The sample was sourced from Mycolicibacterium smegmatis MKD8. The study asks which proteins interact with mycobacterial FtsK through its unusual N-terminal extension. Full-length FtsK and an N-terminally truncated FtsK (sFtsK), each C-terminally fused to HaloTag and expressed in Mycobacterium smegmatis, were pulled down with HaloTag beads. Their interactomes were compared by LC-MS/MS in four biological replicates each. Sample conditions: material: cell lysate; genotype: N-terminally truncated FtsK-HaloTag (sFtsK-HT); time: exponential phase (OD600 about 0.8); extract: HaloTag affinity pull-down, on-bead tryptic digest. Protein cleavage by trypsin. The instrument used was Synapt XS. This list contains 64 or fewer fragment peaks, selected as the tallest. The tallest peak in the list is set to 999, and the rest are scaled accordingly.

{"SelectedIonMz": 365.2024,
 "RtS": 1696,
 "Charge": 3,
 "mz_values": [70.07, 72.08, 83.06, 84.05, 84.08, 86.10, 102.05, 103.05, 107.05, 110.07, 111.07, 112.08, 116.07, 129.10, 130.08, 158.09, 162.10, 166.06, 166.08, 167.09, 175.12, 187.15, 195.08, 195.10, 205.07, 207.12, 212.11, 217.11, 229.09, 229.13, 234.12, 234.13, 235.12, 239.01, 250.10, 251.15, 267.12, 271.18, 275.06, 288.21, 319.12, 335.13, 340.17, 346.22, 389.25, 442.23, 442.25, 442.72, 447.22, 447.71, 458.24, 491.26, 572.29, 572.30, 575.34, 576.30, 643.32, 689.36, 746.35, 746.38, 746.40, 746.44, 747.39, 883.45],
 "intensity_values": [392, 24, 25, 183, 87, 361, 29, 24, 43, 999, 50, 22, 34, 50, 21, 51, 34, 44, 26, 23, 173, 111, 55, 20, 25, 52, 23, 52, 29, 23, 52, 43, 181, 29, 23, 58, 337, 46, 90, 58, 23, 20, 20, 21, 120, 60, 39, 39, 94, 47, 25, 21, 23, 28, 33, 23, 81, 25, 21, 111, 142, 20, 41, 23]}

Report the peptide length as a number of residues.
Peptide length = 10 residues.

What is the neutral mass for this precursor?
1092.585 Da, found by subtracting 1.00728 from the m/z and multiplying the difference by 3.

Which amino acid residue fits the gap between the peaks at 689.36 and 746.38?
Subtraction gives 57.02, which matches the residue mass of glycine (G) (57.02).

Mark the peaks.
70.07 (imm P), 84.05 (imm E-H2O), 86.10 (imm L/I), 102.05 (imm E), 110.07 (imm H), 158.09 (y1-NH3+), 175.12 (y1+), 207.12 (int(PH-CO)), 229.09 (int(GNG)), 235.12 (int(PH)), 271.18 (y2-NH3+), 288.21 (y2+), 389.25 (y3+), 442.23 (y8++), 576.30 (b6+), 689.36 (y6+), 746.38 (y7+), 883.45 (y8+)

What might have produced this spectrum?
LPHGNGETIR [confident]

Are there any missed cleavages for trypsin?
None.

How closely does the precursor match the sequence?
Taking 365.1965 as the calculated m/z, the error equals +16.2 ppm.